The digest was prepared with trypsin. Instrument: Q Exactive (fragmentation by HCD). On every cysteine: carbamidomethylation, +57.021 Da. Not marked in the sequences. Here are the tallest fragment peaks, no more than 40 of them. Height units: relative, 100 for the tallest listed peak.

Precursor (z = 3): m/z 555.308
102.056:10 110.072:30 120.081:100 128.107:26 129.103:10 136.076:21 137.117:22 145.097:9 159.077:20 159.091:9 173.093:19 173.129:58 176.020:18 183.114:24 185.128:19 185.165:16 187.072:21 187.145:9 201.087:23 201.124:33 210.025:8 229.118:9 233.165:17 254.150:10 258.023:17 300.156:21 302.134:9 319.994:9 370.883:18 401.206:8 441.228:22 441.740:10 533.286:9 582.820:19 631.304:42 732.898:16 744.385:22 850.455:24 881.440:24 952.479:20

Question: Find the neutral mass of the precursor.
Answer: 1662.902 Da, which is the difference m/z − 1.00728 multiplied by 3.

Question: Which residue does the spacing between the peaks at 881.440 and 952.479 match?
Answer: gap=71.039; residue=alanine (A); residue mass=71.037

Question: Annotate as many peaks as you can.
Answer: 185.128 is y1 +R(+10.01), 631.304 is y7, 744.385 is y8 +L, 881.440 is y9 +H, 441.228 is y9^2, 952.479 is y10 +A, 533.286 is y11^2 +L, 582.820 is y12^2 +V, 201.124 is b2 +VT, 401.206 is b4 +AE, 183.114 is b2-H2O, 254.150 is b3-H2O, 173.129 is a2, 145.097 is TA-CO internal, 173.093 is TA internal, 201.087 is AE internal, 229.118 is EV internal, 300.156 is AEV internal, 302.134 is TAE internal, 102.056 is immonium E, 110.072 is immonium H

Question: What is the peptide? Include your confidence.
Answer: VTAEVVLAHLGGGSTSR(+10.01) - 99%

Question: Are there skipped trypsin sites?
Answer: Missed cleavages: none.

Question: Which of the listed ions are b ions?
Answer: b2 and b4.

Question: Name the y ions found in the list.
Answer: y1, y7, y8, y9, y10, y11 and y12.